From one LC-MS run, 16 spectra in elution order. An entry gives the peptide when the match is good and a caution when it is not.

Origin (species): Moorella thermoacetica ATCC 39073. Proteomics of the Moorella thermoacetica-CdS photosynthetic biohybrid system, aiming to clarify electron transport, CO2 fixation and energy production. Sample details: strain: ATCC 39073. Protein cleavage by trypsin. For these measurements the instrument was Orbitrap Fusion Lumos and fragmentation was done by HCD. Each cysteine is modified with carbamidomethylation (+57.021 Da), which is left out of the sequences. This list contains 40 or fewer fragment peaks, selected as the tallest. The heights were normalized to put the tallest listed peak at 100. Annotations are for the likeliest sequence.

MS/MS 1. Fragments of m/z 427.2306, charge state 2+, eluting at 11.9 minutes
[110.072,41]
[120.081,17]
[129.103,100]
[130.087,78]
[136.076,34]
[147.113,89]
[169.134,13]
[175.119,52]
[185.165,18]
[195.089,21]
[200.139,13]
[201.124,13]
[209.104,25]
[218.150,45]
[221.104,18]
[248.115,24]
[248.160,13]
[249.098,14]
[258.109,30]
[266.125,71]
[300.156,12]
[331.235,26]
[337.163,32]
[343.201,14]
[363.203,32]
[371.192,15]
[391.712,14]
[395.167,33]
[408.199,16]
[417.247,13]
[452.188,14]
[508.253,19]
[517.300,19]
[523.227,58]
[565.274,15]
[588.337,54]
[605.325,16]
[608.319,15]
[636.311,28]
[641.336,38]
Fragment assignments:
ion	m/z
y1 +K	147.113
y2 +A	218.150
y3 +L	331.235
y5 +AD	517.300
y6 +A	588.337
y7²⁺ +H	363.203
y8²⁺ +G	391.712
b3 +AGH	266.125
b4 +A	337.163
b5 +A	408.199
b6 +D	523.227
b7 +L	636.311
y1-H2O	129.103
y1-NH3	130.087
y2-H2O	200.139
y2-NH3	201.124
b3-H2O	248.115
a7	608.319
int. GH	195.089
int. HA	209.104
int. AAD	258.109
int. ADL	300.156
int. AADL	371.192
int. HAAD	395.167
imm H	110.072
Candidate peptides:
1. AGHAADLAK [99%]
Mass error: +1.5 ppm | Explained intensity: 75% | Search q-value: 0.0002

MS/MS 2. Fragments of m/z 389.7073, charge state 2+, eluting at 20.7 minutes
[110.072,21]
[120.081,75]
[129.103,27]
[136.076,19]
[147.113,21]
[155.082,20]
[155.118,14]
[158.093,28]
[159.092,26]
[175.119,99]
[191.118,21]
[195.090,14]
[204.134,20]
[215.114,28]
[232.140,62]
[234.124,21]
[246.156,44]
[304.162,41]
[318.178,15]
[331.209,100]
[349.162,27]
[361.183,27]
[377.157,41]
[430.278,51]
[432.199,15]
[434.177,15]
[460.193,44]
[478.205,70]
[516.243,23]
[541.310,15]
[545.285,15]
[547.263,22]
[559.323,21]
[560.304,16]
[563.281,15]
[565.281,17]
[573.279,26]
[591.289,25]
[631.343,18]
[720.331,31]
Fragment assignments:
ion	m/z
y1 +K	147.113
y2 +G	204.134
y3 +N	318.178
y5 +EL	560.304
y6 +A	631.343
y1-H2O	129.103
a2	191.118
imm F	120.081
Candidate peptides:
1. FAELNGK [90%]
Mass error: -2.6 ppm | Explained intensity: 17% | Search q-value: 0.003

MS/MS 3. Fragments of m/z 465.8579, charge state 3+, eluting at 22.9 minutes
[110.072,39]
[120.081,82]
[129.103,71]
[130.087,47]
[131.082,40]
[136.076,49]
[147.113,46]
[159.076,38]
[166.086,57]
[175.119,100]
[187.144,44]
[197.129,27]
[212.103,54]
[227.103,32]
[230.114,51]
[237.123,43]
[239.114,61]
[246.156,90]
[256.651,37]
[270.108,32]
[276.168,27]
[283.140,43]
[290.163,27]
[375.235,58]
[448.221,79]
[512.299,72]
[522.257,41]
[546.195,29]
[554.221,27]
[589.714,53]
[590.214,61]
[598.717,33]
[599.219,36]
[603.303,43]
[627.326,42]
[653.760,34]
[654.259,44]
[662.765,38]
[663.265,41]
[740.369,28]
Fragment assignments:
ion	m/z
y1 +K	147.113
y12²⁺	662.765
b2 +AS	159.076
y1-H2O	129.103
y1-NH3	130.087
y12-H2O²⁺	653.760
y12-NH3²⁺	654.259
a2	131.082
imm Y	136.076
y12²⁺ iso1	663.265
Candidate peptides:
1. ASTSEVAAESYDK and a calcium ion in place of two protons (+37.947 Da), position not fixed by the fragments [35%]

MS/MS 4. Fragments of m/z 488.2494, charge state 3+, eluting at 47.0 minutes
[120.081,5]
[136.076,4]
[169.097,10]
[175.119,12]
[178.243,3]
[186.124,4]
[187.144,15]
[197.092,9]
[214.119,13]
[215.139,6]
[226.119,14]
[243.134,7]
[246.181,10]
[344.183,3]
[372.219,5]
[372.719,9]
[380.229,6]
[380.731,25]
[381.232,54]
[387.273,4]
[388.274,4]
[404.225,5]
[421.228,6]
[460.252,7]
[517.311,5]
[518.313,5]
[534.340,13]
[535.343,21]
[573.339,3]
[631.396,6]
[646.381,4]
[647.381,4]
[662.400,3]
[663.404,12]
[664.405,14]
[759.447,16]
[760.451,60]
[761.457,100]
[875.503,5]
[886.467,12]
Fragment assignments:
ion	m/z
y1 +R	175.119
y4 +SPT	460.252
y5 +L	573.339
imm F	120.081
Candidate peptides:
1. LMHM(+15.99)GGVFLSPTR with an M+1 precursor [30%]
2. LM(+15.99)HMGGVFLSPTR with an M+1 precursor [10%]
The peaks do not settle the modification site.

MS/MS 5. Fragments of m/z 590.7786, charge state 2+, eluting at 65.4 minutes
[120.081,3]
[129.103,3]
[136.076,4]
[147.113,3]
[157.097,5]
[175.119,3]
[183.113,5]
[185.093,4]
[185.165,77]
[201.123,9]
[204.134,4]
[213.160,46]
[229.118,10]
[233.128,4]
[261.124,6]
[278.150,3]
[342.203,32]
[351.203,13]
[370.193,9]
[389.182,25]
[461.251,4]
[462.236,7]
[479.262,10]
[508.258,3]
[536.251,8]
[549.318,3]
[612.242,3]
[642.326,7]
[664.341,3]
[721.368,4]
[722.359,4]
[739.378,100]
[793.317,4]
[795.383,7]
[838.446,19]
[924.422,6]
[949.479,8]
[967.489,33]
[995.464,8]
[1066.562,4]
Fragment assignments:
ion	m/z
y1 +R	175.119
y4 +NLF	549.318
y5 +D	664.341
y6 +M	795.383
y7 +E	924.422
y8 +A	995.464
b2 +SP	185.093
a2	157.097
imm F	120.081
Candidate peptides:
1. SPAEMDNLFR with an M+1 precursor [90%]
Explained intensity: 8% | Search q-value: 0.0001

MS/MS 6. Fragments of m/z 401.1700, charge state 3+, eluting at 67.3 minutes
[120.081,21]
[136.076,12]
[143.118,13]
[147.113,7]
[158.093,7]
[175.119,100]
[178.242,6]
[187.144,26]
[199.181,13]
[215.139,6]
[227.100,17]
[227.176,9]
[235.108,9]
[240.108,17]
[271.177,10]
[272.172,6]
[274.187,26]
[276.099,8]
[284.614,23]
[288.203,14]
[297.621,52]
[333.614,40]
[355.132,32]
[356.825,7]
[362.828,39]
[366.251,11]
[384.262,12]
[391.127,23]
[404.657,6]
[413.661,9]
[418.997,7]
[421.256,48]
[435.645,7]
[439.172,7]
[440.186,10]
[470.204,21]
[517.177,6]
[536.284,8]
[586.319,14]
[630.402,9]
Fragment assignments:
ion	m/z
y1 +R	175.119
y2 +V	274.187
y3 +F	421.256
y4 +D	536.284
y6²⁺ +HD(+37.95)	413.661
y7²⁺ +L	470.204
y8³⁺ +F	362.828
b5²⁺	333.614
b6²⁺ +D	391.127
y1-NH3	158.093
y6-H2O²⁺	404.657
a2	235.108
imm F	120.081
Candidate peptides:
1. DFLHDDFVR, carrying a calcium ion in place of two protons (+37.947 Da) at an undetermined site [90%]

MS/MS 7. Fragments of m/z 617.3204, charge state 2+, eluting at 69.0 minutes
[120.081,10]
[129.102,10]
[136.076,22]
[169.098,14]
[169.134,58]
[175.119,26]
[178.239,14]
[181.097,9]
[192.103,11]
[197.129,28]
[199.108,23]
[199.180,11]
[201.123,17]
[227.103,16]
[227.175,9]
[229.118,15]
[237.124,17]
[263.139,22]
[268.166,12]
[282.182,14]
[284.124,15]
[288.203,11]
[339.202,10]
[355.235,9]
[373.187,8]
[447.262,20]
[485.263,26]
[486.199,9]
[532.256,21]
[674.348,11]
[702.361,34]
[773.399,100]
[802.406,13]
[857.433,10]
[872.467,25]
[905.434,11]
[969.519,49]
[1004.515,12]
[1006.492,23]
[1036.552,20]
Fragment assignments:
ion	m/z
y1 +R	175.119
y7	905.434
y8 +V	1004.515
b2 +VE	229.118
a2	201.123
Candidate peptides:
1. VEVEMVLEER with an M+1 precursor [40%]
2. IDGKAMAEEIR with an M+1 precursor [5%]
Another sequence also explains some of the peaks.

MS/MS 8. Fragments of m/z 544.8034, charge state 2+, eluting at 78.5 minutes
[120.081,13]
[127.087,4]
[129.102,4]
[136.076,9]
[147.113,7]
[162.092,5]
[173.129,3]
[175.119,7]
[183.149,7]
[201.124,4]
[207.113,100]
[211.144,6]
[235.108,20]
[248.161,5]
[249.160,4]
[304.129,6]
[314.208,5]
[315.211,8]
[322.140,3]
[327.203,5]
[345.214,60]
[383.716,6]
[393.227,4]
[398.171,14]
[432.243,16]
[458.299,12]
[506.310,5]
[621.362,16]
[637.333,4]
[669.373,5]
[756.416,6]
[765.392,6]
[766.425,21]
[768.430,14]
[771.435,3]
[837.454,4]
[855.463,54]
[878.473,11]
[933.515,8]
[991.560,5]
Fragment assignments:
ion	m/z
y1 +R	175.119
y5	637.333
y6 +Q	765.392
y7 +L	878.473
y8 +L	991.560
b2 +PL	211.144
b7-NH3	768.430
a2	183.149
imm Y	136.076
Candidate peptides:
1. PLLQYGLER [75%]

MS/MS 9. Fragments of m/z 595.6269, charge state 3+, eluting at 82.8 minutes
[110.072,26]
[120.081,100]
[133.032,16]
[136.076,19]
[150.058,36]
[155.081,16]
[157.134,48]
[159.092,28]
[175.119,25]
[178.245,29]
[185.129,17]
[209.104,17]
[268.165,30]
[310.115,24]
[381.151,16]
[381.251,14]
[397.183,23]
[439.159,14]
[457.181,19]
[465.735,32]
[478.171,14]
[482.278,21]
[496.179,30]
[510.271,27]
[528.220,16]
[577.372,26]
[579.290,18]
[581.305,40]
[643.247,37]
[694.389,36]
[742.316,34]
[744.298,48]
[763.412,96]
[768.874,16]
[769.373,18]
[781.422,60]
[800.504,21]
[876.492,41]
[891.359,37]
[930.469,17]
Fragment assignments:
ion	m/z
y1 +M	150.058
y7	744.298
y8 +F	891.359
b2 +AL	185.129
b5 +STH	510.271
b6 +A	581.305
b7 +L	694.389
b8 +S	781.422
b15²⁺	768.874
b8-H2O	763.412
b9-H2O	876.492
a2	157.134
int. HA	209.104
int. GDH	310.115
int. GDHA	381.151
int. STHA	397.183
int. DHAD	439.159
int. FGDH	457.181
imm H	110.072
imm F	120.081
b15²⁺ iso1	769.373
Candidate peptides:
1. ALSTHALSIFGDHADVM [99%]
Mass error: +1.4 ppm | Explained intensity: 63% | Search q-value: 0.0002

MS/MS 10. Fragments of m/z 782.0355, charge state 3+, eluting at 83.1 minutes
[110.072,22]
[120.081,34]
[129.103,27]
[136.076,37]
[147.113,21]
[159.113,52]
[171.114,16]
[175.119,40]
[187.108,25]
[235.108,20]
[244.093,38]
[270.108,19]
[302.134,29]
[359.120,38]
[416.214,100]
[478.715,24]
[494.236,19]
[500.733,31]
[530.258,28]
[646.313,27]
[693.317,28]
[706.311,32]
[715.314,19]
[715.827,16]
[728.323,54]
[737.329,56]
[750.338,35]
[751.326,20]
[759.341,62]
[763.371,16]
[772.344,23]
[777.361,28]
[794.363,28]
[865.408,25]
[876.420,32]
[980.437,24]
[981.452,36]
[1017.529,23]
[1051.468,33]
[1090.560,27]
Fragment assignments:
ion	m/z
y1 +K	147.113
y4 +PGD	416.214
y5 +N	530.258
y6 +Y	693.317
y7 +T	794.363
y8 +A	865.408
y9 +D	980.437
y10 +A	1051.468
b2 +SV	187.108
b3 +D	302.134
y1-H2O	129.103
a2	159.113
int. PGD	270.108
imm F	120.081
imm Y	136.076
Candidate peptides:
1. SVDFEGIGSNVSVADATYNPGDK with an M+2 precursor [90%]
Explained intensity: 40% | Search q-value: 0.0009

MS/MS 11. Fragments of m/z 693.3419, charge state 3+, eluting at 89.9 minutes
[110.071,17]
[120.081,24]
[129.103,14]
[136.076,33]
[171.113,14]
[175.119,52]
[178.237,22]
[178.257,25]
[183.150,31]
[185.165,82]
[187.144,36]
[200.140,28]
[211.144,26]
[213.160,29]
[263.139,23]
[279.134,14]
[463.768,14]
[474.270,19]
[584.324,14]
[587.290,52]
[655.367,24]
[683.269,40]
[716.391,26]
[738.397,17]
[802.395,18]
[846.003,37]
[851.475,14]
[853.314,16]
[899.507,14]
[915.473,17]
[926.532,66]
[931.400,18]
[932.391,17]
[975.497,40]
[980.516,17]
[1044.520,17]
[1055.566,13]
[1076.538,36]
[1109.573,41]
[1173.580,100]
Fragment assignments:
ion	m/z
y1 +R	175.119
y4 +ALD	474.270
y6 +EL	716.391
y8 +PL	926.532
y8²⁺	463.768
y9 +E	1055.566
imm F	120.081
Candidate peptides:
1. AETTFGASEQEPLELALDR with an M+1 precursor [90%]
Explained intensity: 19% | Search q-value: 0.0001

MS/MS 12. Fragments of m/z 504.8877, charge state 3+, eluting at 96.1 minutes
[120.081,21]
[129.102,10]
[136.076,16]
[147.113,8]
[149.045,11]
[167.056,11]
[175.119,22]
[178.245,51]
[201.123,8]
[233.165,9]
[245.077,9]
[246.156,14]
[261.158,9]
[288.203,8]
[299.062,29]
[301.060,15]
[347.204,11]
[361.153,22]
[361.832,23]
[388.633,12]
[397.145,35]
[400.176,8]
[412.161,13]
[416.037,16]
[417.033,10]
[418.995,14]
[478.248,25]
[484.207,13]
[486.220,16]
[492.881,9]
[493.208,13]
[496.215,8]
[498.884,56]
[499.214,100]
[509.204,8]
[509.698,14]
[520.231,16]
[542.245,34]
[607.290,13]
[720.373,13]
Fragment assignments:
ion	m/z
y1 +R	175.119
y2 +A	246.156
y3 +T	347.204
y4 +M	478.248
y5 +E	607.290
y6 +L	720.373
y9²⁺ +PLD(+37.95)	542.245
y9³⁺	361.832
y10³⁺ +D	400.176
b3-H2O	412.161
p-H2O³⁺	498.884
p-NH3³⁺	499.214
Candidate peptides:
1. QWDPLDLEMTAR plus a calcium ion in place of two protons (+37.947 Da), site not determined [90%]

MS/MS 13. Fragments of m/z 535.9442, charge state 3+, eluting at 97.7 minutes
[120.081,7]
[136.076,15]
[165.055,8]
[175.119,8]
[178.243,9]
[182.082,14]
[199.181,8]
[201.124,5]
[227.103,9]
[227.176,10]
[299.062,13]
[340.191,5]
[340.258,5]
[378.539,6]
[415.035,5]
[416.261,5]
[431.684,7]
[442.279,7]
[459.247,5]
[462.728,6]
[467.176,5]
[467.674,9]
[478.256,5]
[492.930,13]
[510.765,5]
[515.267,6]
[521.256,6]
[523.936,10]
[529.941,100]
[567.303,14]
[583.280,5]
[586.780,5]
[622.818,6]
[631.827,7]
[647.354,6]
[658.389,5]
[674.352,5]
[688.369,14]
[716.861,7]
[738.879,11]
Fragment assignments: -
Candidate peptides: no peptide assigned

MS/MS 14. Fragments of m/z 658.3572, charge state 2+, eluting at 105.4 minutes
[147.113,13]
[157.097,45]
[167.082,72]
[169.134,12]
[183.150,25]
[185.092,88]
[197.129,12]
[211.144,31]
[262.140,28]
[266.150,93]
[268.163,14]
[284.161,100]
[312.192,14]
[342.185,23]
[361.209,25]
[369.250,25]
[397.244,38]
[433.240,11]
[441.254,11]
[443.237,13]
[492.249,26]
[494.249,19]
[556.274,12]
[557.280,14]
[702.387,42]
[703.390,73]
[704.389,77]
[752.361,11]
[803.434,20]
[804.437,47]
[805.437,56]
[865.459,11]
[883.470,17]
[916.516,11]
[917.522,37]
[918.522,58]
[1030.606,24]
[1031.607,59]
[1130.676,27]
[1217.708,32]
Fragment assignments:
ion	m/z
y4	433.240
y7 +GTL	704.389
b8	883.470
b7-H2O	752.361
b8-H2O	865.459
Candidate peptides:
1. HDVFLGTLPVAF [30%]

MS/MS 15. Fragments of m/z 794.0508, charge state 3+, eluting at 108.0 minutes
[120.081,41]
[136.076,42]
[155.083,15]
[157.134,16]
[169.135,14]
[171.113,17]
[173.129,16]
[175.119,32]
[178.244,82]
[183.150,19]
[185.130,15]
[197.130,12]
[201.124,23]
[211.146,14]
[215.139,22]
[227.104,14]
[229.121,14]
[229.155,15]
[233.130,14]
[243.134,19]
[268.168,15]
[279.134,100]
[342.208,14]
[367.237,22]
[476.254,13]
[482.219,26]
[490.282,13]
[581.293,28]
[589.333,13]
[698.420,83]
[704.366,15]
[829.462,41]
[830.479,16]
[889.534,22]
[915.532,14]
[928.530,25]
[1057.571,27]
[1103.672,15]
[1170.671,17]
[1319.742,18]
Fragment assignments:
ion	m/z
y1 +R	175.119
y6	698.420
y7 +M	829.462
y8 +V	928.530
y9 +E	1057.571
imm Y	136.076
Candidate peptides:
1. EN(+0.98)TEEDIDYVLEVMPEIIAR with an M+1 precursor [75%]
2. ENTEEDIDYVLEVMPEIIAR with an M+2 precursor [15%]
Either deamidation, or the instrument picked a heavier isotope.

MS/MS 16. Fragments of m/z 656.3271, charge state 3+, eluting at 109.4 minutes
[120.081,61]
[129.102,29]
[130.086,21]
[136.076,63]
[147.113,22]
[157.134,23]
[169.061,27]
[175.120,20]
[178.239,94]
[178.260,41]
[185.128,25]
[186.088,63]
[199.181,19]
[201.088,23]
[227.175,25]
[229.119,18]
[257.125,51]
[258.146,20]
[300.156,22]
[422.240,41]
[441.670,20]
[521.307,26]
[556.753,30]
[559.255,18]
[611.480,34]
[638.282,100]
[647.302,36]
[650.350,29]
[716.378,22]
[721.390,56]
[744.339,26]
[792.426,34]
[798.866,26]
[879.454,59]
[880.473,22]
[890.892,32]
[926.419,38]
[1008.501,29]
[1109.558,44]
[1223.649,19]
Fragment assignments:
ion	m/z
y1 +K	147.113
y3 +FQ	422.240
y4 +V	521.307
y5 +E	650.350
y6 +A	721.390
y7 +A	792.426
y8 +S	879.454
y9 +E	1008.501
y10 +T	1109.558
b2 +GQ	186.088
b3 +A	257.125
b8	744.339
y1-H2O	129.102
y1-NH3	130.086
y2-NH3	258.146
b2-NH3	169.061
int. AE	201.088
int. DL	229.119
int. AEV	300.156
imm F	120.081
Candidate peptides:
1. GQAAGDLMITESAAEVFQK with an M+1 precursor [99%]
Explained intensity: 50% | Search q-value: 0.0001